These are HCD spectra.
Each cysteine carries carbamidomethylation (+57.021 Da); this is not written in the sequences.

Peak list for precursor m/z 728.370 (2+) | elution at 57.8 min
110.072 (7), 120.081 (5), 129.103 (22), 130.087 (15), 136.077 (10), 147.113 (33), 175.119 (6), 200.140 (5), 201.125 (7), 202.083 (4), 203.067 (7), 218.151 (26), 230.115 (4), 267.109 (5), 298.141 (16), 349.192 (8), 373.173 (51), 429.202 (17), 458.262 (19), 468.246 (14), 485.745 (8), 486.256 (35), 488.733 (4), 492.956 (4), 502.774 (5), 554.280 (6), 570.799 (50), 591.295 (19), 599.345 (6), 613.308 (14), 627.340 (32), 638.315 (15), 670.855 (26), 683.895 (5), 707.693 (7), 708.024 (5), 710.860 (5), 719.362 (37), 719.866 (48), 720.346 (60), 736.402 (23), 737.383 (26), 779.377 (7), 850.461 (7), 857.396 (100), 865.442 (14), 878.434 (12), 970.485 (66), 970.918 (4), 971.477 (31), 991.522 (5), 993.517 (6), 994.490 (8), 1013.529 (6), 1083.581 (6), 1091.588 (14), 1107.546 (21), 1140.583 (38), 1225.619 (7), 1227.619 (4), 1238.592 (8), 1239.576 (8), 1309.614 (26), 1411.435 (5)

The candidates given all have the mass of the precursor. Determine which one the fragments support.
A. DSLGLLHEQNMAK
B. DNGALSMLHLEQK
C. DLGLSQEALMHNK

A fits best.

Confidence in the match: confident
Fragment ions:
immonium H: 110.072
y(1)-H2O: 129.103
y(1)-NH3: 130.087
y(1): 147.113
y(2)-H2O: 200.140
y(2)-NH3: 201.125
b(2): 203.067
y(2): 218.151
internal-HE: 267.109
b(3)-H2O: 298.141
y(3): 349.192
b(4): 373.173
y(7)++: 429.202
a(5): 458.262
b(5)-H2O: 468.246
y(8)++: 485.745
b(5): 486.256
b(10)++: 554.280
y(10)++: 570.799
y(5): 591.295
b(6): 599.345
y(11)++: 627.340
y(12)++: 670.855
p-H2O++: 719.362
p-NH3++: 719.866
y(6): 720.346
b(7): 736.402
y(7): 857.396
b(8): 865.442
y(8): 970.485
b(10): 1107.546
y(10): 1140.583
b(11): 1238.592
b(12): 1309.614